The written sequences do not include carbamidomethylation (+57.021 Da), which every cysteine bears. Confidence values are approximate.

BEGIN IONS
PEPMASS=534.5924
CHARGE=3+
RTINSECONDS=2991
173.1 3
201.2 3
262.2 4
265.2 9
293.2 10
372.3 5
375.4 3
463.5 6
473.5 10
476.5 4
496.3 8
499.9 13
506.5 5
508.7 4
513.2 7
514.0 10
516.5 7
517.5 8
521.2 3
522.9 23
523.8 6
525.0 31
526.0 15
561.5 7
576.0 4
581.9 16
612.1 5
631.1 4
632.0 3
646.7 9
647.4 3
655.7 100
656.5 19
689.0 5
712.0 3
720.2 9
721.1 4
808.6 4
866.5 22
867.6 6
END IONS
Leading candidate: YESTAVYLDTHFR
Probability correct: 0.98
PTMs: none
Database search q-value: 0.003
From protein: NFX1-type zinc finger-containing protein 1 (Znfx1, Q8R151)
Organism: Mus musculus
Precursor neutral mass: 1600.755 Da
Order taken from the database: S3-T4, A5-V6, Y7-R13
Annotation:
* 655.7 = y11^2
* 293.2 = b2
* 265.2 = a2
* 720.2 = y12^2
* 646.7 = y11-18^2 or y11-17^2
* 561.5 = y9^2
* 476.5 = y7^2

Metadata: The specimen is from Mus musculus. Sample conditions: run type: fraction series; material: brain; extract: whole proteome, in-gel tryptic digest; fraction: 3. Protease used: trypsin. Recorded with CID fragmentation (instrument: LTQ Orbitrap). Fragments were measured at unit resolution, so match them within 0.5 m/z.